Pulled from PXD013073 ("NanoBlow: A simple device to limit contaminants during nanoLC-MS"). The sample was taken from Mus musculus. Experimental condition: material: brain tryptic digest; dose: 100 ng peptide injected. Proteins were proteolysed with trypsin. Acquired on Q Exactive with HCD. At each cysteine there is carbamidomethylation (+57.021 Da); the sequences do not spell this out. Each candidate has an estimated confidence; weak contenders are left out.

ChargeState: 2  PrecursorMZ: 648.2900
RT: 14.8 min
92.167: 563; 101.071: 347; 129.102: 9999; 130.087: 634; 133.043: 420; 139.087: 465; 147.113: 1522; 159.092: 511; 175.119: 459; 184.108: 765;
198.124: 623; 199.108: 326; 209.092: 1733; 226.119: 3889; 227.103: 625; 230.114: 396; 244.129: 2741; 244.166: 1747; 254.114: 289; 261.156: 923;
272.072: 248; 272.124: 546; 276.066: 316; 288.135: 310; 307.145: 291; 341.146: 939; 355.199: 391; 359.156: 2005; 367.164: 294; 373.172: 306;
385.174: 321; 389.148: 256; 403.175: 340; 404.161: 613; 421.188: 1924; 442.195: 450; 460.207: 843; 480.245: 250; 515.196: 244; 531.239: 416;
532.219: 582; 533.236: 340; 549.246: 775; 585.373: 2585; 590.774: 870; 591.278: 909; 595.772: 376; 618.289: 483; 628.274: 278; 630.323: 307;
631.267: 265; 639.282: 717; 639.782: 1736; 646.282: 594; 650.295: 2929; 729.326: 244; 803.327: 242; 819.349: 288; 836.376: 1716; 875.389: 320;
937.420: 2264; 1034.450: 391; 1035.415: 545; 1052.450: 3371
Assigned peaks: 147.113 (y1 +K) | 261.156 (y2 +N) | 421.188 (y3 +C) | 549.246 (y4 +Q) | 650.295 (y5 +T) | 836.376 (y6 +W) | 937.420 (y7 +T) | 1052.450 (y8 +D) | 590.774 (y9²⁺ +K) | 244.129 (b2 +DK) | 359.156 (b3 +D) | 460.207 (b4 +T) | 646.282 (b5 +W) | 875.389 (b7 +TQ) | 1035.415 (b8 +C) | 129.102 (y1-H2O) | 130.087 (y1-NH3) | 403.175 (y3-H2O) | 404.161 (y3-NH3) | 531.239 (y4-H2O) | 532.219 (y4-NH3) | 819.349 (y6-NH3) | 226.119 (b2-H2O) | 227.103 (b2-NH3) | 341.146 (b3-H2O) | 442.195 (b4-H2O) | 628.274 (b5-H2O) | 729.326 (b6-H2O) | 618.289 (a5) | 639.282 (p-H2O²⁺) | 639.782 (p-NH3²⁺) | 230.114 (internal-TQ) | 288.135 (internal-TW) | 101.071 (imm(Q)) | 133.043 (imm(C(cam))) | 159.092 (imm(W)) | 591.278 (y9²⁺ iso1)
Candidate peptides:
* DKDTWTQCNK	0.99
Modified residues: only the fixed ones
Monoisotopic mass: 1294.5612 Da
Error: +3.3 ppm
Intensity explained: 76%
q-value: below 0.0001
From protein: Disintegrin and metalloproteinase domain-containing protein 22 (Adam22, Q9R1V6)
Residues: 584-593
Taxon: Mus musculus
Precursor neutral mass: 1294.565 Da